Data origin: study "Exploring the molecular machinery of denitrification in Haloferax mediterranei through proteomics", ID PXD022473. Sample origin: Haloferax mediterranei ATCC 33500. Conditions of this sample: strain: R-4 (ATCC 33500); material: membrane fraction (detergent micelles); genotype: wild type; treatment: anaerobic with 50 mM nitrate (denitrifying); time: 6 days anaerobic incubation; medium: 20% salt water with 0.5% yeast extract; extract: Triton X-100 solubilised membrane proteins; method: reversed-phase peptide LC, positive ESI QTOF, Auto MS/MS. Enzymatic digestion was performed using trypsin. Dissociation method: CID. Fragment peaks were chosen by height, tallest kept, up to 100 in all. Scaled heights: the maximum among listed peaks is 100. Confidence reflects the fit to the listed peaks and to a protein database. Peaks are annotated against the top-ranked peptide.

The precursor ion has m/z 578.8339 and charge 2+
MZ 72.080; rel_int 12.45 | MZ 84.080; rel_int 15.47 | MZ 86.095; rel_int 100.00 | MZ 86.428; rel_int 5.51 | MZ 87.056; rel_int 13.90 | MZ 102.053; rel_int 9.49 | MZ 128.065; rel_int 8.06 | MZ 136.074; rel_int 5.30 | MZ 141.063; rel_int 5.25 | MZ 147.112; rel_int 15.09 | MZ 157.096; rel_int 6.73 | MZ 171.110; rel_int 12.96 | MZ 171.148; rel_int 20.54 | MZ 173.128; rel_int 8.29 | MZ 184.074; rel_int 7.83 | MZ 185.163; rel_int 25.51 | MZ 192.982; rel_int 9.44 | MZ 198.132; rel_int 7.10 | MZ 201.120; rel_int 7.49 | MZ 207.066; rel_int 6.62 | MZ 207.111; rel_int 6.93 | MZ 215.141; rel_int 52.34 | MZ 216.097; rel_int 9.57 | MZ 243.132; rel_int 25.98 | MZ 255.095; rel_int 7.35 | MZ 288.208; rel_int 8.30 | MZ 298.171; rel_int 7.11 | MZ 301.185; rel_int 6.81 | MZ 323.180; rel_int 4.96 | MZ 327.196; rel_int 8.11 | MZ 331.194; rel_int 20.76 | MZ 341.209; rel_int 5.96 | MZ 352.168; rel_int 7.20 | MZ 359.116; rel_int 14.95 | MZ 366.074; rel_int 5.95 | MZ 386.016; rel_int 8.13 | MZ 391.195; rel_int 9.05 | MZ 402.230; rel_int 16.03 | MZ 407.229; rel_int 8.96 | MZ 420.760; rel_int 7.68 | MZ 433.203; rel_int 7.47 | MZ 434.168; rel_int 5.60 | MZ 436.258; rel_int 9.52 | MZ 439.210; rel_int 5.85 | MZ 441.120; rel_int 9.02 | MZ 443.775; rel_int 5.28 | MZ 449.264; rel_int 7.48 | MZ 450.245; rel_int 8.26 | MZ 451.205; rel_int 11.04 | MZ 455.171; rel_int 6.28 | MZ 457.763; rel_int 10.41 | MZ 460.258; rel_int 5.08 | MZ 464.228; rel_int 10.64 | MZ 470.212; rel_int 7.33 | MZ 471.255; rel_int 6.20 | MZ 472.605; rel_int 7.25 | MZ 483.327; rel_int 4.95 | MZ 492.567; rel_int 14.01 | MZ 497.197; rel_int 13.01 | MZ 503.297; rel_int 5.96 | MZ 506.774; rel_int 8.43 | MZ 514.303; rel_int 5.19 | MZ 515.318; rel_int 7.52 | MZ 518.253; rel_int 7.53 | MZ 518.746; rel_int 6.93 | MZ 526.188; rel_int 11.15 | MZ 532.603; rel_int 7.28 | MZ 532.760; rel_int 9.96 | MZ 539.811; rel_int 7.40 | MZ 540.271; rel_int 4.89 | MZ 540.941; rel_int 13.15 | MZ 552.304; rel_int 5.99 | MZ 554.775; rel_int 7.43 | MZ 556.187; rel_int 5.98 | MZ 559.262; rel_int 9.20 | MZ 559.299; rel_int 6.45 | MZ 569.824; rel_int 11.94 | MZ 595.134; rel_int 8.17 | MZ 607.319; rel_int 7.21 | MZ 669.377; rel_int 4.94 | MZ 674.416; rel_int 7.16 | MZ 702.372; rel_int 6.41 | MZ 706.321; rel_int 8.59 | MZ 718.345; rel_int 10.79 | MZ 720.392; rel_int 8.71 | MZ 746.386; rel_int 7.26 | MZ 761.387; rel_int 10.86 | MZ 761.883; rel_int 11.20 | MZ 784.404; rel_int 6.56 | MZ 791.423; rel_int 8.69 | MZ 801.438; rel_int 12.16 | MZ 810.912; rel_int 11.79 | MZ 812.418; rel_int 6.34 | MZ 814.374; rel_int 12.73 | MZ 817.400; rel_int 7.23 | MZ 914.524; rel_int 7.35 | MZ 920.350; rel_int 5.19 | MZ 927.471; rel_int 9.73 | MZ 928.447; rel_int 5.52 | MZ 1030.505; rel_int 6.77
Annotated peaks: 84.080 immonium K-NH3 | 86.095 immonium L/I | 102.053 a1 | 147.112 y1 | 215.141 a2 | 243.132 b2 | 331.194 y3 | 402.230 y4 | 457.763 y8++ | 514.303 y9++ | 515.318 y5 | 569.824 p-H2O++ | 669.377 y6-NH3 | 784.404 y7-NH3 | 801.438 y7 | 914.524 y8
Leading candidate: ELLDK(carb)LASPK - 75%
Measured neutral mass: 1155.653 Da